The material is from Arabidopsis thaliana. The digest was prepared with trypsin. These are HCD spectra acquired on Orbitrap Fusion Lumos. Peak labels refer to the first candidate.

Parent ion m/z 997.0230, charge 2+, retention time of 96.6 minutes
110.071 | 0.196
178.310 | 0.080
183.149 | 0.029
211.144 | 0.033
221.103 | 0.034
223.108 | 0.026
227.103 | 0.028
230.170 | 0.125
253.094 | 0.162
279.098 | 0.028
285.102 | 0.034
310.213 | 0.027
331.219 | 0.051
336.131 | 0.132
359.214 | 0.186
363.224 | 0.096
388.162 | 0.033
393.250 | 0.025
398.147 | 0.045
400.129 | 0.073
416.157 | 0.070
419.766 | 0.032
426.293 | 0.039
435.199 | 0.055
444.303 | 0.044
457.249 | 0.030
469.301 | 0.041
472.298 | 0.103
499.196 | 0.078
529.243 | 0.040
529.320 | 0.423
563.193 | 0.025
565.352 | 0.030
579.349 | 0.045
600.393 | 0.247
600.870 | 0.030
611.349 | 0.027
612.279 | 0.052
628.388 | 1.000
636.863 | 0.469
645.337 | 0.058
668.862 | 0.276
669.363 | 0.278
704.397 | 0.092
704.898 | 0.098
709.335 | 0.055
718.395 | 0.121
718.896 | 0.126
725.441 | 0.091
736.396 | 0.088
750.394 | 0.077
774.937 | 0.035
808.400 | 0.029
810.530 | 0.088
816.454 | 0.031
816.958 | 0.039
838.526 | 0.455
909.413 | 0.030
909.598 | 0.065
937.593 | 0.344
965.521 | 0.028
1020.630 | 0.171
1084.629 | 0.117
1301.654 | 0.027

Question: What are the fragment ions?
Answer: 110.071 immonium H; 183.149 int(PI-CO); 211.144 int(PI); 223.108 y2+; 230.170 tag ion; 253.094 int(HD); 279.098 int(DY); 285.102 int(M[+15.9949]H); 310.213 int(VPI); 331.219 a1+; 359.214 b1+; 400.129 int(M[+15.9949]HD); 416.157 int(HDY); 444.303 a2+; 457.249 int(PIVM[+15.9949]); 472.298 b2+; 499.196 int(VM[+15.9949]HD); 529.243 int(HDYL); 529.320 b3+; 563.193 int(M[+15.9949]HDY); 600.393 a4+; 611.349 b9++; 628.388 b4+; 668.862 b10++; 669.363 b10++ iso1; 709.335 int(PIVM[+15.9949]HD); 725.441 b5+; 750.394 b11++; 810.530 a6+; 838.526 b6+; 909.413 y8+; 909.598 a7+; 937.593 b7+; 1020.630 b8-CH4SO+; 1084.629 b8+; 1301.654 y12-CH4SO+

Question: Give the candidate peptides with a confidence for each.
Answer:
#1 [+229.1629]-ELGVPIVM[+15.9949]HDYLTGGF - near certain

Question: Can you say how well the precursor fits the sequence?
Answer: The expected m/z is 997.0187, making the error +4.3 ppm.